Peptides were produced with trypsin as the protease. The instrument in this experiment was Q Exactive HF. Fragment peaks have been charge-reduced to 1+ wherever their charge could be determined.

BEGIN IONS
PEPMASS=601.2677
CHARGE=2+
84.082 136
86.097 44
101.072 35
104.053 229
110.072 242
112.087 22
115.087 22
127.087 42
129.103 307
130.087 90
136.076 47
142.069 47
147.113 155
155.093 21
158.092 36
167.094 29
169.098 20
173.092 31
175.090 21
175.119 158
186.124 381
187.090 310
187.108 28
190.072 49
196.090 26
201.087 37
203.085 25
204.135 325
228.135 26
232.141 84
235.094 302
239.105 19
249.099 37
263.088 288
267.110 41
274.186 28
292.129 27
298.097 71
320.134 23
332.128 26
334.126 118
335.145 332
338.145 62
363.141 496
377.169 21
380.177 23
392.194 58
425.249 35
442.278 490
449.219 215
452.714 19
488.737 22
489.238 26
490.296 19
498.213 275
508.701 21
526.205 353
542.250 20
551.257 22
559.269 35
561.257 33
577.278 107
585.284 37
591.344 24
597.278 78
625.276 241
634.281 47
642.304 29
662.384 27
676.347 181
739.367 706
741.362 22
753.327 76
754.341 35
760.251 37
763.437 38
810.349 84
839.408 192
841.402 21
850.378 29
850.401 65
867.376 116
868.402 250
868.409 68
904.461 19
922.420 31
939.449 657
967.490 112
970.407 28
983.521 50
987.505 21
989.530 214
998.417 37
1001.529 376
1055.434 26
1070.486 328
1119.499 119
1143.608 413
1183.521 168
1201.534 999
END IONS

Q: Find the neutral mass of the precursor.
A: Multiplying (m/z − 1.00728) by 2 gives a neutral mass of 1200.521 Da.

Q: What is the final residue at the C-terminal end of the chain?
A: Arginine [R].

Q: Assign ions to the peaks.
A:
86.10 imm(L/I)
104.05 imm(M)
110.07 imm(H)
112.09 imm(R-NH3)
158.09 y1-NH3
175.12 y1
232.14 y2
235.09 a2
263.09 b2
320.13 internal-AEH-H2O
332.13 internal-MAE
334.13 b3
338.15 internal-AEH
425.25 y4-NH3
442.28 y4
585.28 y5-NH3
739.37 y6
760.25 b6
850.40 y7-H2O
868.41 y7
922.42 y8-NH3
939.45 y8
1070.49 y9
1201.53 p

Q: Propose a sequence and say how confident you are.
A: MMAEHC[+57.0215]PLGR
Confidence: almost certain, 99%

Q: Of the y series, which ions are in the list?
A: y1, y2, y4, y6, y7, y8 and y9.

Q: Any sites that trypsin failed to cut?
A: Missed sites: 0.